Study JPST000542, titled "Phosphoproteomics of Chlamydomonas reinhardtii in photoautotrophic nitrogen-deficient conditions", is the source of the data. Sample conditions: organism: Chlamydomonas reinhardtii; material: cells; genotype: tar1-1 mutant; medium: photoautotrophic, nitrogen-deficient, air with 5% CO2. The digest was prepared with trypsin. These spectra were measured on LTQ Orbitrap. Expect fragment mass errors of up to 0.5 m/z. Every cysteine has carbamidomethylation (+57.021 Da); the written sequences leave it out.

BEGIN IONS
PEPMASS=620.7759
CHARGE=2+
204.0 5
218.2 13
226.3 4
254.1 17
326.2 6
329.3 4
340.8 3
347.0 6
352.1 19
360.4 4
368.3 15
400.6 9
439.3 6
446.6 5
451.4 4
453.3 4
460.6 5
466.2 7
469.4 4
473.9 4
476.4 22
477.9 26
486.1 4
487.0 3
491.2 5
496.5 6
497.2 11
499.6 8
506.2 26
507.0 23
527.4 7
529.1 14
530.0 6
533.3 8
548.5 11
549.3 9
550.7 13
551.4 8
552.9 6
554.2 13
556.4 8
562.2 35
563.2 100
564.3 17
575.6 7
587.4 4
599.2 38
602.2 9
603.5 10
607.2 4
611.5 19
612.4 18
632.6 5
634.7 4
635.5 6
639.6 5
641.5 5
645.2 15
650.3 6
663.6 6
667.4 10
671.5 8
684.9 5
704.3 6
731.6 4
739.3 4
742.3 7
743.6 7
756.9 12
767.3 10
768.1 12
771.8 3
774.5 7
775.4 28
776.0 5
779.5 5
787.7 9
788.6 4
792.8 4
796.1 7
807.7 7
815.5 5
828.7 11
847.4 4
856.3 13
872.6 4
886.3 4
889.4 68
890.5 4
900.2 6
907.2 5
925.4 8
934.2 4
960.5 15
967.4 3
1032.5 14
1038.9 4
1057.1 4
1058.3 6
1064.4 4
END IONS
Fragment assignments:
y2	218.2
y6	704.3
y7	775.4
y8	889.4
y9	960.5
b3	352.1
b4	466.2
b3-H3PO4	254.1
b4-H3PO4	368.3
b5-H3PO4	439.3
b7-H3PO4	667.4
b9-H3PO4	925.4
y8 isotope	890.5
Potential peptides:
1. S[Phospho]LANAEVEEAK (confidence 0.99)
Elemental formula: C48H82N13O23P; Calculated mass: 1239.5384 Da; Share of listed intensity explained: 21%; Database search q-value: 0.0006; Order not fixed by the main ion series: S1-L2, E6-E9, A10-K11